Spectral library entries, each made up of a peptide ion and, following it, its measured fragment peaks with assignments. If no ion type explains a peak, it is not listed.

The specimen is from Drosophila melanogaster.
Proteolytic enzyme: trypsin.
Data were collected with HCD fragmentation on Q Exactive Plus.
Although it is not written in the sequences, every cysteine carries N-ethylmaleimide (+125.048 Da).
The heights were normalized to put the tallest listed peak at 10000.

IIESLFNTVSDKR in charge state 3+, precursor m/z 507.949
```
1. 120.081 4197 (imm. F)
2. 173.129 1454 (int. SL-CO)
3. 175.119 2301 (y1)
4. 199.181 10000 (a2)
5. 201.124 2296 (int. SL)
6. 215.139 2153 (int. IE-CO)
7. 227.176 3008 (b2)
8. 243.134 2074 (int. IE)
9. 303.214 3889 (y2)
10. 312.156 1649 (int. IES-H2O)
11. 330.166 1101 (int. IES)
12. 483.754 1647 (y8^2+)
13. 505.273 1851 (y4)
14. 540.297 933 (y9^2+)
15. 583.812 2109 (y10^2+)
16. 604.342 1726 (y5)
17. 639.327 2352 (y11-H2O^2+)
18. 648.334 5112 (y11^2+)
19. 704.875 1862 (y12^2+)
20. 705.385 2512 (y6)
21. 819.433 3164 (y7)
22. 966.501 2341 (y8)
```
ID confidence: near certain, 99%

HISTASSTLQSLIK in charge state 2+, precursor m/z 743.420
```
1. 110.072 4333 (imm. H)
2. 129.102 1205 (y1-H2O)
3. 130.087 558 (y1-NH3)
4. 147.113 1084 (y1)
5. 223.156 9575 (a2)
6. 251.150 10000 (b2)
7. 260.197 760 (y2)
8. 320.172 289 (b3-H2O)
9. 338.182 740 (b3)
10. 460.313 712 (y4)
11. 492.257 377 (b5-H2O)
12. 510.268 557 (b5)
13. 548.275 625 (b11-H2O^2+)
14. 557.282 400 (b11^2+)
15. 588.373 414 (y5)
16. 604.819 349 (b12-H2O^2+)
17. 734.414 1402 (precursor-H2O^2+)
18. 889.535 481 (y8)
19. 898.464 357 (b9)
20. 976.569 1145 (y9)
21. 1026.523 310 (b10)
22. 1047.605 761 (y10)
23. 1095.542 358 (b11-H2O)
24. 1113.553 335 (b11)
25. 1148.652 934 (y11)
26. 1208.629 323 (b12-H2O)
27. 1217.675 346 (y12-H2O)
28. 1226.642 463 (b12)
29. 1235.685 9918 (y12)
30. 1339.721 297 (b13)
31. 1348.769 1135 (y13)
```
ID confidence: near certain, 99%

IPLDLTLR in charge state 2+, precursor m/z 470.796
```
1. 70.066 3589 (imm. P)
2. 86.097 6836 (imm. L/I)
3. 175.119 555 (y1)
4. 183.149 2603 (a2)
5. 211.144 2002 (b2)
6. 288.203 181 (y2)
7. 326.171 388 (int. PLD)
8. 389.251 388 (y3)
9. 414.253 10000 (y7^2+)
10. 439.252 602 (b4)
11. 502.335 673 (y4)
12. 617.362 2556 (y5)
13. 730.446 2198 (y6)
14. 827.498 1595 (y7)
```
ID confidence: near certain, 99%